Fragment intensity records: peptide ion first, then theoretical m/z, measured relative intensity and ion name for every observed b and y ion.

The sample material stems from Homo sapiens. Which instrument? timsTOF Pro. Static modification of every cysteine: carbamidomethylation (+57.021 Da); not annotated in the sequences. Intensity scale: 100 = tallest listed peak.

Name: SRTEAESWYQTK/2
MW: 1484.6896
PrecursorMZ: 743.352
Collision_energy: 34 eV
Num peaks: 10
248.1605 27 y(2)+
376.2191 66 y(3)+
474.2307 100 b(4)+
539.2824 42 y(4)+
545.2678 62 b(5)+
761.3424 33 b(7)+
947.4218 17 b(8)+
1012.4734 9 y(8)+
1110.4851 17 b(9)+
1238.5437 22 b(10)+

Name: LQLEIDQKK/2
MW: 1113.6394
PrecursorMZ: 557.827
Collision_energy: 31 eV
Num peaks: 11
242.1499 86 b(2)+
275.2078 52 y(2)+
355.2340 82 b(3)+
403.2664 23 y(3)+
484.2766 63 b(4)+
518.2933 32 y(4)+
631.3774 67 y(5)+
760.4199 90 y(6)+
840.4462 45 b(7)+
873.5040 100 y(7)+
1001.5626 40 y(8)+

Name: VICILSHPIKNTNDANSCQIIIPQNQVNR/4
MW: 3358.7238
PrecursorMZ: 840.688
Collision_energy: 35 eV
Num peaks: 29
289.1619 41 y(2)+
373.1904 61 b(3)+
388.2303 17 y(3)+
412.2284 19 b(7)++
428.2252 71 y(7)++
484.7672 63 y(8)++
486.2745 24 b(4)+
516.2889 8 y(4)+
517.2968 40 b(9)++
541.3093 50 y(9)++
597.8513 59 y(10)++
599.3585 31 b(5)+
630.3318 10 y(5)+
686.3906 28 b(6)+
758.3904 32 y(6)+
823.4495 10 b(7)+
855.4431 100 y(7)+
939.4805 35 b(17)++
968.5272 74 y(8)+
1019.4958 74 b(18)++
1033.5863 45 b(9)+
1081.6113 19 y(9)+
1083.5251 55 b(19)++
1140.0671 64 b(20)++
1161.6813 46 b(10)+
1194.6953 18 y(10)+
1196.6093 12 b(21)++
1253.1512 62 b(22)++
1683.8595 19 y(14)+

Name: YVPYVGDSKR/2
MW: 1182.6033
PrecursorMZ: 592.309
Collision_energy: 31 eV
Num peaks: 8
263.1390 19 b(2)+
390.2459 72 y(3)+
505.2729 18 y(4)+
562.2944 40 y(5)+
661.3628 54 y(6)+
679.3450 28 b(6)+
824.4261 69 y(7)+
921.4789 100 y(8)+

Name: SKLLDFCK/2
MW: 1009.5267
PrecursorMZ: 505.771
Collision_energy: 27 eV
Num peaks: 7
216.1343 100 b(2)+
307.1435 87 y(2)+
329.2183 98 b(3)+
557.3293 70 b(5)+
569.2388 86 y(4)+
682.3229 81 y(5)+
795.4069 60 y(6)+

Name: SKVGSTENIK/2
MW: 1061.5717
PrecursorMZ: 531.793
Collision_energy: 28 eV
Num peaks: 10
315.2027 42 b(3)+
372.2242 54 b(4)+
374.2398 60 y(3)+
503.2824 44 y(4)+
604.3301 16 y(5)+
689.3464 75 b(7)+
691.3621 96 y(6)+
748.3835 68 y(7)+
847.4520 100 y(8)+
916.4734 16 b(9)+

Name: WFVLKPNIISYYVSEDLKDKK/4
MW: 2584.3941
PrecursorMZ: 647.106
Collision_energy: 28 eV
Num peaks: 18
275.2078 48 y(2)+
316.2105 100 y(5)++
334.1550 48 b(2)+
518.3297 53 y(4)+
612.8271 10 y(10)++
631.4138 22 y(5)+
681.3845 57 b(11)++
737.8748 34 y(12)++
746.4407 51 y(6)+
956.5068 62 y(16)++
962.5153 39 y(8)+
998.5822 40 b(8)+
1020.5543 44 y(17)++
1061.5837 12 y(9)+
1198.6982 37 b(10)+
1224.6471 22 y(10)+
1361.7616 40 b(11)+
1474.7424 10 y(12)+

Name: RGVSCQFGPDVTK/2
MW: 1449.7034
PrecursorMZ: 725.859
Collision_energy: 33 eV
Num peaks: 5
248.1605 100 y(2)+
763.3985 35 y(7)+
835.3879 68 b(7)+
1104.4891 77 b(10)+
1203.5575 35 b(11)+